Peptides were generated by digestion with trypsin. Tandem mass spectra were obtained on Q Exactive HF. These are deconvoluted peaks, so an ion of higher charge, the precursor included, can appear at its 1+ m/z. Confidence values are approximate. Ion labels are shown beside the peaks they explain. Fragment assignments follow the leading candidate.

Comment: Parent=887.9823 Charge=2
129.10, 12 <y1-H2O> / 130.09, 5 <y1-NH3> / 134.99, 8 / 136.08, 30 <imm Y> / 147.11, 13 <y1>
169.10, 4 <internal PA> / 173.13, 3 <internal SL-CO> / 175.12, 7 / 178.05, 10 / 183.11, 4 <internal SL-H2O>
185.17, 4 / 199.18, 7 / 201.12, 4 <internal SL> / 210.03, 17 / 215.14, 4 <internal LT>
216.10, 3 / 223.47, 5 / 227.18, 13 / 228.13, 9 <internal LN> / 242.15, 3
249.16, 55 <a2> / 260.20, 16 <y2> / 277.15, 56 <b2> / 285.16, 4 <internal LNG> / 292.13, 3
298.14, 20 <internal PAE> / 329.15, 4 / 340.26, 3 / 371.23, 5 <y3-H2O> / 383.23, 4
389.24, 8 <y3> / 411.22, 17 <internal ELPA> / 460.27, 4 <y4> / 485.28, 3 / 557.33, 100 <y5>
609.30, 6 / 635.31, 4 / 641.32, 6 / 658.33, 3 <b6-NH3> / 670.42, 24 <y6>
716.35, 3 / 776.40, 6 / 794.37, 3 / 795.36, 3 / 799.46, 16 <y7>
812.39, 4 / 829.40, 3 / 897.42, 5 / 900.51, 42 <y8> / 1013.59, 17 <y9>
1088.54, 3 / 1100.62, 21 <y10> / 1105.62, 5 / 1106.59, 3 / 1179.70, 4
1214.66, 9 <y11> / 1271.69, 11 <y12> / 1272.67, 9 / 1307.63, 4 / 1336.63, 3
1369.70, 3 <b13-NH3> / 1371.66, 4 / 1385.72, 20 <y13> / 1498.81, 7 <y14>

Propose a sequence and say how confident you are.
1. LYLNGNSLTELPAEIK (prob. 99%)